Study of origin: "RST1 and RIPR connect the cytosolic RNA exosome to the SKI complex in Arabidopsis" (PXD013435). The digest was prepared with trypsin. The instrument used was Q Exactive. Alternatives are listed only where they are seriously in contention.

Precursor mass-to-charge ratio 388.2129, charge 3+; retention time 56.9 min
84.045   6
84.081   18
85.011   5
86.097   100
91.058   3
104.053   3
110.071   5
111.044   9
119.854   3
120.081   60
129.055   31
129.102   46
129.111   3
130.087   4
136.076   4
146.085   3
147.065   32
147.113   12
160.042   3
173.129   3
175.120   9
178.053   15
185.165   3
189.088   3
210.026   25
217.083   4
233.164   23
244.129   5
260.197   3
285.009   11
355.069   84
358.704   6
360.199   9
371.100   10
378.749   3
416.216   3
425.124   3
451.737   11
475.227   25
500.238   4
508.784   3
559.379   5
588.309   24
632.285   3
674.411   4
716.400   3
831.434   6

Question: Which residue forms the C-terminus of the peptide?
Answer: R (arginine).

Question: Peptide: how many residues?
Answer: A total of 10 residues.

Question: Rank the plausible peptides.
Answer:
1. FIADKIDNAR | 0.99

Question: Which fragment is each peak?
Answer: 84.08 -> imm. K-NH3, 86.10 -> imm. L/I, 120.08 -> imm. F, 175.12 -> y1, 233.16 -> a2, 244.13 -> int DK, 358.70 -> y6^2, 360.20 -> y3, 416.22 -> y7^2, 451.74 -> y8^2, 475.23 -> y4, 588.31 -> y5, 716.40 -> y6, 831.43 -> y7

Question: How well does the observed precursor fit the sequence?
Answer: The mass error is +2.3 ppm, as the calculated m/z is 388.2120.

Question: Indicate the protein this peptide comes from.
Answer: Asparagine--tRNA ligase, cytoplasmic 2 (SYNC2, Q9SW95), residues 404 to 413 (other genes whose proteins hold it: 2).

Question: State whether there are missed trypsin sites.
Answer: Yes, 1; the enzyme did not cut after K5.

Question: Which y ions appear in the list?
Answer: y1, y3, y4, y5, y6, y7 and y8.